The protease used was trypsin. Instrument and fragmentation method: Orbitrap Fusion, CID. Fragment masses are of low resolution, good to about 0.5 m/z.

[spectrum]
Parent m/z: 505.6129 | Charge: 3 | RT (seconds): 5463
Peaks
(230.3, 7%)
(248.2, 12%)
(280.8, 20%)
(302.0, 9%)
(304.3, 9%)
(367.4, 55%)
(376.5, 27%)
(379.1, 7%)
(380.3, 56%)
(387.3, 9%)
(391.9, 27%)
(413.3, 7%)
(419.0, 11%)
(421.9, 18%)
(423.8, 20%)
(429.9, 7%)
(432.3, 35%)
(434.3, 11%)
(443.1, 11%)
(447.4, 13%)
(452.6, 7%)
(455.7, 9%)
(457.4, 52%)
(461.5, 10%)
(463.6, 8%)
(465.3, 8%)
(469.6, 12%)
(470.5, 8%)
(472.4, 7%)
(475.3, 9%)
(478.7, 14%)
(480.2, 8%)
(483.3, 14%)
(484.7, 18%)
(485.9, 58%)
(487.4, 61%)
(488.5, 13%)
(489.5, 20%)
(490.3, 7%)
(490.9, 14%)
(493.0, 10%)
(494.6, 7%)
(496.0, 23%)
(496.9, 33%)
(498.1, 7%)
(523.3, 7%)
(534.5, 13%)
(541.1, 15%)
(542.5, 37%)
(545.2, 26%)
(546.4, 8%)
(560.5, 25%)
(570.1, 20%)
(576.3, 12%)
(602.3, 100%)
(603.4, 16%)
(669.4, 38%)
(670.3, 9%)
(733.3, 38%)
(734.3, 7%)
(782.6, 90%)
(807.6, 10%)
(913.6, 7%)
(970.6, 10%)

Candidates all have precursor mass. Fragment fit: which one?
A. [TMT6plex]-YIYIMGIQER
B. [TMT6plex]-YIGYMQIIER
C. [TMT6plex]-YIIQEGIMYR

Option: A; peptide: [TMT6plex]-YIYIMGIQER.

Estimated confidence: almost certain
Matched peaks: 367.4 y6^2; 423.8 y7^2; 432.3 y3; 457.4 b5^2; 485.9 b6^2; 542.5 b7^2; 545.2 y4; 546.4 y4 13C; 602.3 y5; 603.4 y5 13C; 669.4 b3; 670.3 b3 13C; 733.3 y6; 734.3 y6 13C; 913.6 b5; 970.6 b6